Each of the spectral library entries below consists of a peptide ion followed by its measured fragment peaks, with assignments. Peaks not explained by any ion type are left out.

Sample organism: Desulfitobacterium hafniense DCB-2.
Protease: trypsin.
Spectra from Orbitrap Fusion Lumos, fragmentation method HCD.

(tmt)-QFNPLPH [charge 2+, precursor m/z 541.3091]
110.072 ... 0.09 imm(H) | 120.082 ... 0.04 imm(F) | 156.078 ... 0.36 y1 | 230.173 ... 0.06 intact tag | 235.121 ... 0.39 y2-H2O | 253.132 ... 0.32 y2 | 262.121 ... 0.03 internal FN | 330.238 ... 0.06 a1 | 358.233 ... 0.24 b1 | 477.308 ... 0.05 a2
488.277 ... 0.01 b2-NH3 | 505.303 ... 0.23 b2 | 591.352 ... 0.12 a3 | 602.320 ... 0.01 b3-NH3 | 619.347 ... 1.00 b3 | 688.405 ... 0.02 a4 | 716.400 ... 0.21 b4 | 801.490 ... 0.15 a5 | 812.458 ... 0.01 b5-NH3 | 829.485 ... 0.12 b5
Confidence: confident

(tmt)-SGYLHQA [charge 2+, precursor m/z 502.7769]
101.072 ... 0.06 imm(Q) | 110.072 ... 0.88 imm(H) | 136.077 ... 0.04 imm(Y) | 200.105 ... 0.27 y2-H2O | 201.089 ... 0.20 y2-NH3 | 218.115 ... 0.04 y2 | 230.172 ... 0.12 intact tag | 251.153 ... 0.03 internal LH | 266.127 ... 0.08 internal HQ | 289.210 ... 0.02 a1
317.205 ... 0.04 b1 | 346.232 ... 0.02 a2 | 355.176 ... 0.04 y3 | 374.227 ... 0.21 b2 | 394.223 ... 0.04 b5(2+) | 458.252 ... 0.03 b6(2+) | 494.263 ... 0.03 prec-NH3(2+) | 509.297 ... 0.40 a3 | 537.292 ... 1.00 b3 | 622.381 ... 0.29 a4
650.376 ... 0.80 b4 | 759.440 ... 0.09 a5 | 787.435 ... 0.07 b5
Confidence: fairly confident